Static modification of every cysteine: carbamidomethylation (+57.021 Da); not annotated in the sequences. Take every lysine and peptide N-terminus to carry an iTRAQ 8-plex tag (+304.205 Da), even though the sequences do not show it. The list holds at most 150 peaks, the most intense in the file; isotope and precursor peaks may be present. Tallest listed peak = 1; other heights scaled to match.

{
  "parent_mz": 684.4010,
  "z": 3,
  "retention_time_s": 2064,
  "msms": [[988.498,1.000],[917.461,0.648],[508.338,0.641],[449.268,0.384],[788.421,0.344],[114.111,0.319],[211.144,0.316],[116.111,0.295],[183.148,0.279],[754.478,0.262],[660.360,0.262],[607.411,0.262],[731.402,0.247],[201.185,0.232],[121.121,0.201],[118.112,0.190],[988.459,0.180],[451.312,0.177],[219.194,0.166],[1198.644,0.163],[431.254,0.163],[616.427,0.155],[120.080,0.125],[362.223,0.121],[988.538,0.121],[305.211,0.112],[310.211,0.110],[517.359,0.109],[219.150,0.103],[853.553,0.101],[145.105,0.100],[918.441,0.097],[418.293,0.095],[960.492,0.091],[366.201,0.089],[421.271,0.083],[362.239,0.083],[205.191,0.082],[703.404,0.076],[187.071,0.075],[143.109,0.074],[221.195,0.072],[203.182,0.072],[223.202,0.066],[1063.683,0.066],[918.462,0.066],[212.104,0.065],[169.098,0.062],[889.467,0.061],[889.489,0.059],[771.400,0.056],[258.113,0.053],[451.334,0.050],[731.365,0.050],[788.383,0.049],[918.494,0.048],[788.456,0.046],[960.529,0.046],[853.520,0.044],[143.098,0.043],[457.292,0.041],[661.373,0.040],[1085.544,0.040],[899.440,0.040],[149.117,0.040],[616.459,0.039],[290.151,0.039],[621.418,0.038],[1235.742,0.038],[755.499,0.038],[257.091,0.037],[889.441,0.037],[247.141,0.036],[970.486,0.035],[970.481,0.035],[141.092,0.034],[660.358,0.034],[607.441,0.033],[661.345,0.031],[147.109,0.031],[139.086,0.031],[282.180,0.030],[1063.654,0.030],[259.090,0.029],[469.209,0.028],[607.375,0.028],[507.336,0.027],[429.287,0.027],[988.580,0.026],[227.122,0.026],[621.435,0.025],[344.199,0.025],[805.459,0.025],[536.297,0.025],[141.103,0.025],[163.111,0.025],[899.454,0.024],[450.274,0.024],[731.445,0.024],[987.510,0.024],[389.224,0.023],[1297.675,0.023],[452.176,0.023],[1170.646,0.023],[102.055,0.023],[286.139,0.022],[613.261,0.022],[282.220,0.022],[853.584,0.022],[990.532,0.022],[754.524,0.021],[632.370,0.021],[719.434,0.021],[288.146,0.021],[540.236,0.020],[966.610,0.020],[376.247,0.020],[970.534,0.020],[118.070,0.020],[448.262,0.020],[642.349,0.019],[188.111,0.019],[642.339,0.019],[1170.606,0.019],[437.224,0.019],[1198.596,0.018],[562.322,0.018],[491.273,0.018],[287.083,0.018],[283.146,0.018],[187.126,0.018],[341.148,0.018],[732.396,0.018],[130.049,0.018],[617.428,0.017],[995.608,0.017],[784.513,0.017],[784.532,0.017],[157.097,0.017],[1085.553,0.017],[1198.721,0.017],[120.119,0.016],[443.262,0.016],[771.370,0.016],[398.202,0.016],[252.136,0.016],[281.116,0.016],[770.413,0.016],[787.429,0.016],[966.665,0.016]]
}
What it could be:
- GSPNAGEAPLVFVGK - highly likely
Modified residues: only the fixed ones
Backbone bonds with an ion: 13 of 14
Protein match: Cytosol aminopeptidase (LAP3, A0ABI7ZES9)
Position in protein: 286-300
Precursor neutral mass: 2050.181 Da
Stretches of unproven order: P3-N4
Assigned peaks: 988.50 b8 | 917.46 b7 | 508.34 y2 | 449.27 b2 | 788.42 b6 | 114.11 tag reporter | 211.14 int PL | 116.11 tag reporter | 183.15 int PL-CO | 754.48 y4 | 660.36 b4 | 607.41 y3 | 731.40 b5 | 121.12 tag reporter | 118.11 tag reporter | 451.31 y1 | 1198.64 b10 | 431.25 b2-H2O | 305.21 intact tag | 310.21 int PLV | 853.55 y5 | 421.27 a2 | 362.24 b1 | 703.40 a5 | 187.07 int GE | 1063.68 y7 | 918.46 b7 isotope | 212.10 int PN | 169.10 int AP | 889.47 a7 | 771.40 b6-NH3 | 1085.54 b9 | 970.49 b8-H2O | 282.18 int APL | 141.10 int AP-CO | 899.45 b7-H2O | 450.27 b2 isotope | 1170.65 a10 | 102.06 immonium E | 632.37 a4 | 642.35 b4-H2O | 157.10 int VG | 120.12 tag reporter | 770.41 b6-H2O

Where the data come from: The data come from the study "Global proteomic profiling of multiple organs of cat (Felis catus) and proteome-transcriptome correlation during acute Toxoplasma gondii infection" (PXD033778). The material is from Felis catus. Sample details: time: 7 days post-infection. The peptides come from proteins digested with trypsin. Tandem mass spectra were obtained on TripleTOF 5600.